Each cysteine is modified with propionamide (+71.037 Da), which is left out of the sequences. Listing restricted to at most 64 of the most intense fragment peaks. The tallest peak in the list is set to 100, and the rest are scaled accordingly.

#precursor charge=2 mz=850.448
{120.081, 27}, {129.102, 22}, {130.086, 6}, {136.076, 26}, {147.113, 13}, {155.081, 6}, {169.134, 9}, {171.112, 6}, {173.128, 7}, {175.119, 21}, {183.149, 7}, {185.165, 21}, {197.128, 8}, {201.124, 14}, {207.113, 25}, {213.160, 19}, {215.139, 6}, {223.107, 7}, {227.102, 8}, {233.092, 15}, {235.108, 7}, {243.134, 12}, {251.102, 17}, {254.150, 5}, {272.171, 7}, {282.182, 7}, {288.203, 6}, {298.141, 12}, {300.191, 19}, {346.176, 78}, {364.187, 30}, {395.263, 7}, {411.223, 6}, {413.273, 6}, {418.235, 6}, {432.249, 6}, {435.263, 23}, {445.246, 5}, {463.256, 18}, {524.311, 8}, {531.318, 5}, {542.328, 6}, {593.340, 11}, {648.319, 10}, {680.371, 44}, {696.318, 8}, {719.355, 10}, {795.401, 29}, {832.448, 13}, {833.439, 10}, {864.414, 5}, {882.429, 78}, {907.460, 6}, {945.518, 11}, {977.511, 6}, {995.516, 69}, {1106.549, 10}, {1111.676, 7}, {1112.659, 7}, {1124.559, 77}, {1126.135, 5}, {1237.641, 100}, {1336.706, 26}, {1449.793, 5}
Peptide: YSLVLELSDSGTFLR
Estimated confidence: 99%
Modified residues: none
Formula: C77H122N18O25
Monoisotopic mass: 1698.8829 Da
Share of listed intensity explained: 75%
Cleavages seen: 11 of 14
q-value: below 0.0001
Protein: Adipocyte plasma membrane-associated protein (APMAP, Q3T0E5)
Protein positions: 360-374
Precursor neutral mass: 1698.881 Da
Peak assignments:
120.081 F immonium
136.076 Y immonium
173.128 internal SL-28
175.119 y1
185.165 internal LV-28
201.124 internal SL
213.160 internal LV
215.139 internal LE-28
223.107 a2
233.092 b2-18
243.134 internal LE
251.102 b2
282.182 internal SLV-18
288.203 y2
300.191 internal SLV
346.176 b3-18
364.187 b3
413.273 internal SLVL
435.263 a4
445.246 b4-18
463.256 b4
593.340 y5
680.371 y6
795.401 y7
864.414 y8-18
882.429 y8
977.511 y9-18
995.516 y9
1106.549 y10-18
1124.559 y10
1237.641 y11
1336.706 y12
1449.793 y13

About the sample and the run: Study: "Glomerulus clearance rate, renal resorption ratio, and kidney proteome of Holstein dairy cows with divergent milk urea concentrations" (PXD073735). Derived from Bos taurus. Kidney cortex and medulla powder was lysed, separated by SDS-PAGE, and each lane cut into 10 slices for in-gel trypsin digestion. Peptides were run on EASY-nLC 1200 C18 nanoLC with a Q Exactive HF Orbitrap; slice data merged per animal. Conditions of this sample: strain: German Holstein; material: kidney cortex and medulla; medium: total mixed ration, 15% crude protein. Proteins were proteolysed with trypsin. The experiment used Q Exactive HF as its mass spectrometer.